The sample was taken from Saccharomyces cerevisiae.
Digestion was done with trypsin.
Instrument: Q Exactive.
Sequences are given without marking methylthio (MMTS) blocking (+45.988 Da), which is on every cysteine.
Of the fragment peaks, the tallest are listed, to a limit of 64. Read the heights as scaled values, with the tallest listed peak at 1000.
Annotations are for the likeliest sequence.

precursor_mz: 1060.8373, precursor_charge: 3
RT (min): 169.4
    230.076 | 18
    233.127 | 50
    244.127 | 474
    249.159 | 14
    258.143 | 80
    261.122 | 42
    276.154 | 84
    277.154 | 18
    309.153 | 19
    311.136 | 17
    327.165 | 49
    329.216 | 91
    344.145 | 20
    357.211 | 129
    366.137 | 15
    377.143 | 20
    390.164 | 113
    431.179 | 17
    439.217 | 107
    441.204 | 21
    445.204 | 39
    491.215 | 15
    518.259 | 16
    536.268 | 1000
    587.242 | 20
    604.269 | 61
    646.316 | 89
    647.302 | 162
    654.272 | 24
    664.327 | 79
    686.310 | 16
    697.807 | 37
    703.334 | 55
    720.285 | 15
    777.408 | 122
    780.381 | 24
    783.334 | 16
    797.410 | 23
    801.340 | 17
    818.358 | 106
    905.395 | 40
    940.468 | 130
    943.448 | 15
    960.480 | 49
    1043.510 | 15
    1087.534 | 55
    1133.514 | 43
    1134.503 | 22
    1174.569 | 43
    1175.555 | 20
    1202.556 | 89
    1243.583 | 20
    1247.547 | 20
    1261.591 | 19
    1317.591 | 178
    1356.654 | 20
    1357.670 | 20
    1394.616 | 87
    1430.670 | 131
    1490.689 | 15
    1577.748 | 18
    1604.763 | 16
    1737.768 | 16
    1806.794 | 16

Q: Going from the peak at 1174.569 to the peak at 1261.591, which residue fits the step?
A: Between the peaks lies a gap of 87.022, matching serine (S), for which the residue mass is 87.032.

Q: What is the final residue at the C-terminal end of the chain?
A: That is lysine (K).

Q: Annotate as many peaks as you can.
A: 276.154 y2 +EK, 439.217 y3 +Y, 536.268 y4 +P, 664.327 y5 +Q, 777.408 y6 +L, 940.468 y7 +Y, 1087.534 y8 +F, 1202.556 y9 +D, 1317.591 y10 +D, 1430.670 y11 +L, 1577.748 y12 +F, 1806.794 y14 +DN, 244.127 b3 +TAA, 357.211 b4 +L, 797.410 b8, 960.480 b9 +Y, 1174.569 b11 +VD, 1261.591 b12 +S, 258.143 y2-H2O, 518.259 y4-H2O, 646.316 y5-H2O, 647.302 y5-NH3, 780.381 b8-NH3, 943.448 b9-NH3, 1243.583 b12-H2O, 1356.654 b13-H2O, 1357.670 b13-NH3, 329.216 a4, 230.076 internal DN, 233.127 internal PY-CO, 249.159 internal YL-CO, 261.122 internal PY, 277.154 internal YL, 309.153 internal PTQ-H2O, 311.136 internal FY, 327.165 internal PTQ, 344.145 internal LDD, 377.143 internal DNF, 390.164 internal PYE, 441.204 internal PTQN, 604.269 internal PTQNY, 703.334 internal PTQNYV

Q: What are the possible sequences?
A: TAALPTQNYVDSIDNFLDDFYLQPYEK 99%

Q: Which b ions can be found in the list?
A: b3, b4, b8, b9, b11 and b12.

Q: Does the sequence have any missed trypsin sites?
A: No missed cleavages.